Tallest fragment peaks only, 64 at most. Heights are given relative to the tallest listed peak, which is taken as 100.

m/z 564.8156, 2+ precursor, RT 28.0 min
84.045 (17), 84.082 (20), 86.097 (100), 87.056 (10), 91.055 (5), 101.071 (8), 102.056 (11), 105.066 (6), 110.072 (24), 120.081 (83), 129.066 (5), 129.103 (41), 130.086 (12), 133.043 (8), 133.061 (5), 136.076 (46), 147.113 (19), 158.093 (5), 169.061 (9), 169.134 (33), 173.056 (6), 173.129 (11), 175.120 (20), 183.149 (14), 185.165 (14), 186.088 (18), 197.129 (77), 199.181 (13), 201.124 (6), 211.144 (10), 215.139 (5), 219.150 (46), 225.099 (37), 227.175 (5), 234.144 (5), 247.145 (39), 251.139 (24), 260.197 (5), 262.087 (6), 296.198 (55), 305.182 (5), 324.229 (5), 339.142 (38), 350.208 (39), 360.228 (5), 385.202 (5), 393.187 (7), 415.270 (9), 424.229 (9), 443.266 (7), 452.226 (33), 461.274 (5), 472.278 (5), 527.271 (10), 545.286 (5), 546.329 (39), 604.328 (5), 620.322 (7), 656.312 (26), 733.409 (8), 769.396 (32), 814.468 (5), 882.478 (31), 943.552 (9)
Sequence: FVILENTHR, confident, 99%
Formula: C51H81N15O14; Calculated mass: 1127.6087 Da; Precursor error: +7.0 ppm; Matched intensity: 38%; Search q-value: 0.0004; Neutral mass: 1127.617 Da; Order not shown by the fragments: F1-V2, N6-H8
Annotated peaks: 84.045 is imm E-H2O | 86.097 is imm L/I | 87.056 is imm N | 102.056 is imm E | 110.072 is imm H | 120.081 is imm F | 158.093 is y1-NH3 | 175.120 is y1 | 219.150 is a2 | 247.145 is b2 | 360.228 is b3 | 385.202 is y6++ | 527.271 is y4 | 656.312 is y5 | 769.396 is y6 | 882.478 is y7

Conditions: The enzyme used for digestion was trypsin. Spectra were acquired by HCD fragmentation.